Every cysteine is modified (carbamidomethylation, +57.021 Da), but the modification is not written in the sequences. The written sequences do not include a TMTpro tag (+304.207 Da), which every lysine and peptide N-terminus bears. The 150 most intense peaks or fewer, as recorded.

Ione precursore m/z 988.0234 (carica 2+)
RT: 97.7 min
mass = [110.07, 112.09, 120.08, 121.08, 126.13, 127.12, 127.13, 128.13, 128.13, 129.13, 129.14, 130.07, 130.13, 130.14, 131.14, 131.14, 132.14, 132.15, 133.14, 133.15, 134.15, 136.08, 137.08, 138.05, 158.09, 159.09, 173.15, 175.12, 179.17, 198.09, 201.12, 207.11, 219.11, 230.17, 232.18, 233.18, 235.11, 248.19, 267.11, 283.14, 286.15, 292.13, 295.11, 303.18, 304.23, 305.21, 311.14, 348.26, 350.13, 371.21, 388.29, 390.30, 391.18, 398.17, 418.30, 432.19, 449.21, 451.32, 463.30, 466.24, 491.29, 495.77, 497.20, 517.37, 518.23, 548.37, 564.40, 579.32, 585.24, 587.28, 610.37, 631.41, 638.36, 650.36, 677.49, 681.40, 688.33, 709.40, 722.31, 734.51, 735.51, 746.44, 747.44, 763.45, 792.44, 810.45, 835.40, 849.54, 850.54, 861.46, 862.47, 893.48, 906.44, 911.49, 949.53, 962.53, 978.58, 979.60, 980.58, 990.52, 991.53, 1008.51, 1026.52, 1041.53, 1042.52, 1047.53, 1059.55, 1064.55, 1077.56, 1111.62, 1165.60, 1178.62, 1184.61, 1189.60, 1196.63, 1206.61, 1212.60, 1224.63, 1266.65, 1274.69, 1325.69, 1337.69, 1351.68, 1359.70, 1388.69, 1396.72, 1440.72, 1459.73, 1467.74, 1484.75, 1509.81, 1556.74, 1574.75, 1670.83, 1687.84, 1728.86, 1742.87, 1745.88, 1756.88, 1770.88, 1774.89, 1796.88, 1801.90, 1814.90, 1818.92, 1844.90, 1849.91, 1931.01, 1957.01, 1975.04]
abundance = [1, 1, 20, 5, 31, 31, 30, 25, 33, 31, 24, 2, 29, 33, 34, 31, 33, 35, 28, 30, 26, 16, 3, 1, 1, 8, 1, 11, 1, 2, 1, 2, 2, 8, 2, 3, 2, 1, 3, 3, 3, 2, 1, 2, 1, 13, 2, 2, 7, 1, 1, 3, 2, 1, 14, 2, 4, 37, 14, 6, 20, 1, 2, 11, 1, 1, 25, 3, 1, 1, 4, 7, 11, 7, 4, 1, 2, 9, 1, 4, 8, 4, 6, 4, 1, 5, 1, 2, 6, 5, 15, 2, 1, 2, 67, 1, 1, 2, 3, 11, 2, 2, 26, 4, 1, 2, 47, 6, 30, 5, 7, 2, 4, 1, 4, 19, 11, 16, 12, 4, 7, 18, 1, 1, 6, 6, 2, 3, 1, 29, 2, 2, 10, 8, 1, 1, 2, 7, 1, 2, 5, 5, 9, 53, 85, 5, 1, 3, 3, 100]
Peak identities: 112.09 immonium R-NH3, 120.08 immonium F, 121.08 immonium F 13C, 126.13 reporter, 127.12 reporter, 127.13 reporter, 128.13 reporter, 128.13 reporter, 129.13 reporter, 129.14 reporter, 130.13 reporter, 130.14 reporter, 131.14 reporter, 131.14 reporter, 132.14 reporter, 132.15 reporter, 133.14 reporter, 133.15 reporter, 134.15 reporter, 136.08 immonium Y, 137.08 immonium Y 13C, 158.09 y1-NH3, 159.09 immonium W, 175.12 y1, 286.15 y2-NH3, 303.18 y2, 305.21 cleaved tag, 371.21 int. WIA, 449.21 y3-NH3, 463.30 a1, 466.24 y3, 491.29 b1, 579.32 y4, 610.37 a2, 638.36 b2, 650.36 y5, 681.40 a3, 709.40 b3, 763.45 y6, 792.44 b4-H2O, 810.45 b4, 893.48 b5-H2O, 911.49 b5, 949.53 y7, 1008.51 b6-H2O, 1026.52 b6, 1047.53 y8-NH3, 1064.55 y8, 1165.60 y9, 1184.61 a7, 1212.60 b7, 1266.65 y10, 1325.69 b8, 1337.69 y11, 1396.72 b9, 1484.75 y12, 1509.81 b10, 1975.04 p
Suggested sequence: WFATTDWIAIYQR
Probability: 99%
Mods: only the fixed ones
Molecular formula: C89[13C]7H136N20[15N]2O23
Theoretical neutral mass: 1974.0324 Da
Error: -0.1 ppm
Share of listed intensity explained: 62%
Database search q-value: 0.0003
Measured neutral mass: 1974.032 Da
Residues whose order the peaks leave open: none

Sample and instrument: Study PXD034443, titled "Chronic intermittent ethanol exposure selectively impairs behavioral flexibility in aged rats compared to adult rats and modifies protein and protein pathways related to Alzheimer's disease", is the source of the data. The analysed material came from Rattus norvegicus. Sample details: material: hippocampus; time: young adult (8 weeks old at start); tmt mix: ethanol gavage and water gavage rats; fraction: 20. The proteins were cleaved with trypsin. Analysis was carried out on Q Exactive HF.